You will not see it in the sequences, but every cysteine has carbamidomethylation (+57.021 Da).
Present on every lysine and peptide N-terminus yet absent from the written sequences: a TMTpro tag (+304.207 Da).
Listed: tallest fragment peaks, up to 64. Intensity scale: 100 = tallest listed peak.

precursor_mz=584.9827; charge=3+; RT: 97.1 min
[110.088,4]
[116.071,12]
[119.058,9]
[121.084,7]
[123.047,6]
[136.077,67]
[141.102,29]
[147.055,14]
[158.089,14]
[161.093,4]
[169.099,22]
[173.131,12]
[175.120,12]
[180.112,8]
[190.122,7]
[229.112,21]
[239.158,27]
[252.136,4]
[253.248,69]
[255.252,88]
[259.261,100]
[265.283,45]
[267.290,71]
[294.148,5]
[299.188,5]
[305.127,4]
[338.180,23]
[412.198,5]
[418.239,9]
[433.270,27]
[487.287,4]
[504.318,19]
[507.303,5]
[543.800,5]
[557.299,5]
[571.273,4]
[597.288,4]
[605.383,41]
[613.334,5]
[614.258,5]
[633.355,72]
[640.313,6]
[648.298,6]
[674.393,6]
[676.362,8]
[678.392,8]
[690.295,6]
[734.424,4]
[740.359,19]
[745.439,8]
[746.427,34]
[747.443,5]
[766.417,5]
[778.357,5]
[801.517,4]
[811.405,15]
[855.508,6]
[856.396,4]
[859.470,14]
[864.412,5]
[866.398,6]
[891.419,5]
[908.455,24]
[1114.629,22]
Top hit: QAELVPATVSDYR
Confidence: high, 99%
Alternative assignments: none
Molecular formula: C71[13C]7H126N18[15N]2O25 | Explained intensity: 31% | Bonds covered: 10 of 12 | Order not fixed by the main ion series: V9-D11
Fragment matches:
[110.088,4] <unassigned>
[116.071,12] <unassigned>
[119.058,9] <unassigned>
[121.084,7] <unassigned>
[123.047,6] <unassigned>
[136.077,67] <imm Y>
[141.102,29] <unassigned>
[147.055,14] <unassigned>
[158.089,14] <unassigned>
[161.093,4] <unassigned>
[169.099,22] <unassigned>
[173.131,12] <unassigned>
[175.120,12] <y1>
[180.112,8] <unassigned>
[190.122,7] <unassigned>
[229.112,21] <unassigned>
[239.158,27] <unassigned>
[252.136,4] <unassigned>
[253.248,69] <unassigned>
[255.252,88] <unassigned>
[259.261,100] <unassigned>
[265.283,45] <unassigned>
[267.290,71] <unassigned>
[294.148,5] <unassigned>
[299.188,5] <unassigned>
[305.127,4] <unassigned>
[338.180,23] <y2>
[412.198,5] <unassigned>
[418.239,9] <unassigned>
[433.270,27] <b1>
[487.287,4] <b2-NH3>
[504.318,19] <b2>
[507.303,5] <unassigned>
[543.800,5] <unassigned>
[557.299,5] <unassigned>
[571.273,4] <internal PATVSD>
[597.288,4] <unassigned>
[605.383,41] <unassigned>
[613.334,5] <unassigned>
[614.258,5] <unassigned>
[633.355,72] <b3>
[640.313,6] <unassigned>
[648.298,6] <unassigned>
[674.393,6] <unassigned>
[676.362,8] <unassigned>
[678.392,8] <unassigned>
[690.295,6] <unassigned>
[734.424,4] <unassigned>
[740.359,19] <y6>
[745.439,8] <unassigned>
[746.427,34] <b4>
[747.443,5] <unassigned>
[766.417,5] <unassigned>
[778.357,5] <unassigned>
[801.517,4] <unassigned>
[811.405,15] <y7>
[855.508,6] <unassigned>
[856.396,4] <unassigned>
[859.470,14] <unassigned>
[864.412,5] <unassigned>
[866.398,6] <unassigned>
[891.419,5] <y8-NH3>
[908.455,24] <y8>
[1114.629,22] <b8>

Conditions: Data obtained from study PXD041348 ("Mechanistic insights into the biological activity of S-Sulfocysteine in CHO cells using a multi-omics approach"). The material is from Cricetulus griseus. Recorded for this sample: run type: fraction series; strain: CHO-K1 GS; material: cells; extract: tryptic peptides, high pH reversed-phase fraction; fraction: fraction 2. Proteins were proteolysed with trypsin. The peptides were measured on timsTOF Pro.